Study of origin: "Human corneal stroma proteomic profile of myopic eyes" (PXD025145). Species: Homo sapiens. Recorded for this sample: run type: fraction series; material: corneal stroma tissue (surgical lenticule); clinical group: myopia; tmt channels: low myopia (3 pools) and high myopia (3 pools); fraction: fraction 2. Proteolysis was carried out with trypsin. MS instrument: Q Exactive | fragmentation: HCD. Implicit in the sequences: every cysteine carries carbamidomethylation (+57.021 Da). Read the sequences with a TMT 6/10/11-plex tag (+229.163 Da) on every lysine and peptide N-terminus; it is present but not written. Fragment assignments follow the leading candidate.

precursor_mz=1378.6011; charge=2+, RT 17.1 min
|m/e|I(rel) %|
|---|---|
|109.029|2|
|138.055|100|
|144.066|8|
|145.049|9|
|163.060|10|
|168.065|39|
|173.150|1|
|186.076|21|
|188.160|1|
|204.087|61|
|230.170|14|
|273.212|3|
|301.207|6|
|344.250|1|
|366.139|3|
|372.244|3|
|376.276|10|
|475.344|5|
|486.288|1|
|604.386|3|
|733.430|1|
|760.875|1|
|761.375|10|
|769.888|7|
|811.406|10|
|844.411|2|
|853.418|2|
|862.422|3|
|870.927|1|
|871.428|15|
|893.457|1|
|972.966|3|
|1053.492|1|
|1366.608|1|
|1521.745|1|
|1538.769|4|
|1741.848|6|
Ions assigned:
376.28 → y1 +K
475.34 → y2 +V
604.39 → y3 +E
733.43 → y4 +E
893.46 → y5 +C
1053.49 → y6 +C
301.21 → b1 +A
372.24 → b2 +A
486.29 → b3 +N
273.21 → a1
344.25 → a2
138.06 → HexNAc fragment
144.07 → HexNAc fragment
168.07 → HexNAc-2H2O
186.08 → HexNAc-H2O
204.09 → HexNAc
366.14 → HexHexNAc
769.89 → Y0^2
871.43 → Y1^2
972.97 → Y2^2
1538.77 → Y0
1741.85 → Y1
230.17 → cleaved tag
Best hit: AAN(HexNAc2Hex5)CCEEVK isolated at M+1
Match confidence: probable
Modified residues: an N-glycan of composition HexNAc2Hex5 on N3; Calculated mass: 2754.1863 Da; Matched intensity: 85%; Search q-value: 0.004; Protein match: Angiopoietin-related protein 7 (ANGPTL7, O43827); Location: 42-50; Measured neutral mass: 2755.188 Da (M+1 peak)